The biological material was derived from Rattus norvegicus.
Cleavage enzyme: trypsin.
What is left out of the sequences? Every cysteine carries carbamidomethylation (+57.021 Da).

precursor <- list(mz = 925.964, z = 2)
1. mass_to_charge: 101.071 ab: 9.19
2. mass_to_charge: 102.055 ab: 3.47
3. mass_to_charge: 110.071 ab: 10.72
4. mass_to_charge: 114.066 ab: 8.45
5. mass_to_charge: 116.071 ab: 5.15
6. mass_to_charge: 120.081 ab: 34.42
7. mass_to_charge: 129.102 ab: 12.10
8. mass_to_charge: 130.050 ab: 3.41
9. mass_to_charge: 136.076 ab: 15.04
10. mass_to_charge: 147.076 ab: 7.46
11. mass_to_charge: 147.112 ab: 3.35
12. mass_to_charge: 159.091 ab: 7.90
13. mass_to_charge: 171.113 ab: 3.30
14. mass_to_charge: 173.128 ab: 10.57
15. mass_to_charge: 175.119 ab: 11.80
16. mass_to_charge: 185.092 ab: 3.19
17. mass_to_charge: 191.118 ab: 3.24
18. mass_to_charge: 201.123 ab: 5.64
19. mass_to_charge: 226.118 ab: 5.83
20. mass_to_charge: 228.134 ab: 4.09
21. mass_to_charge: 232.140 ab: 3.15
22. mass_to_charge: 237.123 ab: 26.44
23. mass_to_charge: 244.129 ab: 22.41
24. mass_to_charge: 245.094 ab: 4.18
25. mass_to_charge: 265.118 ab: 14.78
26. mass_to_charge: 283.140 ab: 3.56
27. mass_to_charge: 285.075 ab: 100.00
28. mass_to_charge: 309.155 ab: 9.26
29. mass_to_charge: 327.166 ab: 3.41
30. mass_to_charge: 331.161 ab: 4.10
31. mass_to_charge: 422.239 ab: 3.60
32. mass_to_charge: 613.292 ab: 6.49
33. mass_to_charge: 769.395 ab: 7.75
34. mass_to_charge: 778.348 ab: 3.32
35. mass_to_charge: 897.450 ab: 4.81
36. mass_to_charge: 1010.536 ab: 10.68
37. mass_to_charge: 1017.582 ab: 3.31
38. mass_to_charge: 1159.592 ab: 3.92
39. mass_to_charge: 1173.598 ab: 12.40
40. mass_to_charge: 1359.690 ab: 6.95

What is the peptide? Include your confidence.
TYLNWYLQRPGQSPQ (very high, 99%)

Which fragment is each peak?
237.123 a2, 244.129 y2, 136.076 Y immonium, 265.118 b2, 1173.598 y10, 1010.536 y9, 101.071 Q immonium, 159.091 W immonium, 769.395 y7, 147.076 y1, 1359.690 y11, 613.292 y6, 226.118 y2-H2O, 897.450 y8, 331.161 y3, 283.140 int. PGQ, 130.050 y1-NH3